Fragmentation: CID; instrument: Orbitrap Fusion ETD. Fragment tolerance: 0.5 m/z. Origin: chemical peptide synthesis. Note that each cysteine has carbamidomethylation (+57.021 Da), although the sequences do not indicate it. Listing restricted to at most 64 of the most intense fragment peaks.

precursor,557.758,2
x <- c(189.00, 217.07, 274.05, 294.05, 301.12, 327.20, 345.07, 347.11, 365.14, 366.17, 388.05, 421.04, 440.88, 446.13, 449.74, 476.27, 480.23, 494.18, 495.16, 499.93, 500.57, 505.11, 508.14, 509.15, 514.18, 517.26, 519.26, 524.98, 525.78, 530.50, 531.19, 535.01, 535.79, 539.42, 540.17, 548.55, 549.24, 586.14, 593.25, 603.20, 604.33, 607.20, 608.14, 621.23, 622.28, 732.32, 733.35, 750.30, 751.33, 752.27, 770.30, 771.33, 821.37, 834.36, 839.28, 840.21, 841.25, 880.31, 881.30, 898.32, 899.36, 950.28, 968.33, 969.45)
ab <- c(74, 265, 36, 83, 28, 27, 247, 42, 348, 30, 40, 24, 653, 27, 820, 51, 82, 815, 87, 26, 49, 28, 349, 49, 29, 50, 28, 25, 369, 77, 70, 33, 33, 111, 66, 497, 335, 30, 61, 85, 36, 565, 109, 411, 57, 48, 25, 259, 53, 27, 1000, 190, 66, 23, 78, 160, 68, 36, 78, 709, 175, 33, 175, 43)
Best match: SEQYLEAM[Oxidation]K, probability 0.99
Modified residues: oxidation on M8 | Elemental formula: C47H75N11O18S | Theoretical neutral mass: 1113.5012 Da | Explained intensity: 75% | Neutral mass: 1113.501 Da | Termini: one end was not made by the enzyme
Peak assignments:
| m/z | ion |
|---|---|
| 189.00 | a2 |
| 217.07 | b2 |
| 294.05 | y2 |
| 327.20 | b3-H2O |
| 345.07 | b3 |
| 347.11 | y3-H2O |
| 365.14 | y3 |
| 366.17 | y3 M+1 |
| 449.74 | y7^2 |
| 480.23 | a4 |
| 494.18 | y4 |
| 495.16 | y4 M+1 |
| 508.14 | b4 |
| 509.15 | b4 M+1 |
| 514.18 | y8^2 |
| 548.55 | parent-H2O^2 |
| 593.25 | a5 |
| 603.20 | b5-H2O |
| 607.20 | y5 |
| 608.14 | y5 M+1 |
| 621.23 | b5 |
| 622.28 | b5 M+1 |
| 732.32 | b6-H2O |
| 750.30 | b6 |
| 751.33 | b6 M+1 |
| 770.30 | y6 |
| 771.33 | y6 M+1 |
| 821.37 | b7 |
| 880.31 | y7-H2O |
| 881.30 | y7-NH3 |
| 898.32 | y7 |
| 899.36 | y7 M+1 |
| 950.28 | b8-H2O |
| 968.33 | b8 |
| 969.45 | b8 M+1 |